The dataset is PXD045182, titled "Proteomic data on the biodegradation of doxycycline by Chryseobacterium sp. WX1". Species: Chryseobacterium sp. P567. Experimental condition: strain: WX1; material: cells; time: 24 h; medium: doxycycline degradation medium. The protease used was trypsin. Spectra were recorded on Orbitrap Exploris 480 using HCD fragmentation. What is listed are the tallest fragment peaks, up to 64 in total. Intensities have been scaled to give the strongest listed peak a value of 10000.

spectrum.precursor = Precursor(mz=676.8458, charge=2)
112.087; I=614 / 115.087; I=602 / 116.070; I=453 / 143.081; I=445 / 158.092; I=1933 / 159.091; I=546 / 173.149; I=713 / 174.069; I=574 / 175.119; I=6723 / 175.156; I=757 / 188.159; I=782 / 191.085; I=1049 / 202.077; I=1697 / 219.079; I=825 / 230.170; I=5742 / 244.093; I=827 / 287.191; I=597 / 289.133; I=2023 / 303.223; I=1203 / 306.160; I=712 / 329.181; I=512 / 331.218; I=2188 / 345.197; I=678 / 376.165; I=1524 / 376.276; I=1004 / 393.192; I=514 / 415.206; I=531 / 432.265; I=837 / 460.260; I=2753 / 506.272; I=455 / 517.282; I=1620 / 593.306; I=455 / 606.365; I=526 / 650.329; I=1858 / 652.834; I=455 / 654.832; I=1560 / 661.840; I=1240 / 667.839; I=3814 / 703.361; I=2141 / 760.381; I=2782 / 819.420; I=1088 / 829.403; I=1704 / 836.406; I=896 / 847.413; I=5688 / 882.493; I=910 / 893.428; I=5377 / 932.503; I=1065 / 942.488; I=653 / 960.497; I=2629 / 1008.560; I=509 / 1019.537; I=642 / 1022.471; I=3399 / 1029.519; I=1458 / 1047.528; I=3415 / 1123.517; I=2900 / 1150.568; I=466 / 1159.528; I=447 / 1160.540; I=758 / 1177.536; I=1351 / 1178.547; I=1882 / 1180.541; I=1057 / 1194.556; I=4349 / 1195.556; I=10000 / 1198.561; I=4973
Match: (+229.16)-TEGWGSLSMR
Conf.: almost certain
Theoretical neutral mass: 1351.6757 Da | Mass error: +1.0 ppm | Matched intensity: 62% | Neutral mass: 1351.677 Da
Fragment annotation: 112.087 -> imm(R-NH3), 158.092 -> y1-NH3, 159.091 -> imm(W), 175.119 -> y1, 191.085 -> int(SM-CO), 219.079 -> int(SM), 230.170 -> whole tag, 289.133 -> y2-NH3, 303.223 -> a1, 306.160 -> y2, 331.218 -> b1, 376.165 -> y3-NH3, 393.192 -> y3, 432.265 -> a2, 460.260 -> b2, 506.272 -> y4, 517.282 -> b3, 593.306 -> y5, 650.329 -> y6, 667.839 -> prec-H2O^2+, 703.361 -> b4, 760.381 -> b5, 819.420 -> a6, 829.403 -> b6-H2O, 836.406 -> y7, 847.413 -> b6, 893.428 -> y8, 932.503 -> a7, 942.488 -> b7-H2O, 960.497 -> b7, 1019.537 -> a8, 1022.471 -> y9, 1029.519 -> b8-H2O, 1047.528 -> b8